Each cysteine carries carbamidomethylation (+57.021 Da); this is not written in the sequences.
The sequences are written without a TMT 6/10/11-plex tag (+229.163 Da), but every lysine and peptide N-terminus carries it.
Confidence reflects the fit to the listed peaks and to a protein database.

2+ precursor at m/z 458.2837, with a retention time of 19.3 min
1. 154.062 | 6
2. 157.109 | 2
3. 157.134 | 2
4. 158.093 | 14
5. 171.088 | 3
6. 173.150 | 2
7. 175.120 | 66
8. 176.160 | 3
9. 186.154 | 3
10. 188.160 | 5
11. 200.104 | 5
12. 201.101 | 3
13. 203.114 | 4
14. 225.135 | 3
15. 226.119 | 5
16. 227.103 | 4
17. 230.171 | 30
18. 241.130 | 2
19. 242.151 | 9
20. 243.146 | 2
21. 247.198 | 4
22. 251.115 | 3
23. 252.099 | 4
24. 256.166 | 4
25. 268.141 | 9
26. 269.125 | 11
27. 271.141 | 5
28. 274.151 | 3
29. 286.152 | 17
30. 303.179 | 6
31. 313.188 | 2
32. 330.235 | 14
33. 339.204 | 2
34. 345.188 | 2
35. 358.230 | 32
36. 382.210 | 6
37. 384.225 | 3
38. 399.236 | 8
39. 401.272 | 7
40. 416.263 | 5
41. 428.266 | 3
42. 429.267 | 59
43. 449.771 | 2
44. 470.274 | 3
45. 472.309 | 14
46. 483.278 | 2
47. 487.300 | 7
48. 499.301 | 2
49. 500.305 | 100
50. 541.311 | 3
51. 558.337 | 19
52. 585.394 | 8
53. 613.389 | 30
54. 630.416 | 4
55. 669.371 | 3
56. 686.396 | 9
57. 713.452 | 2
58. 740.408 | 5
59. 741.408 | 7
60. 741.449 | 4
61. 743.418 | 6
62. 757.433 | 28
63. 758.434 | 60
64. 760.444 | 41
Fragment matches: none
Top candidate: unassigned
Observed mass: 914.553 Da

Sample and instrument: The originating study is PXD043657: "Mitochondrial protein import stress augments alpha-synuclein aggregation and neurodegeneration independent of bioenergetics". Species of origin: Mus musculus. Experimental condition: material: spinal cord, Triton X-100 insoluble fraction; extract: 0.5% Triton X-100 insoluble fraction. Proteolytic enzyme: trypsin. Measurements were performed with Orbitrap Fusion Lumos as the instrument.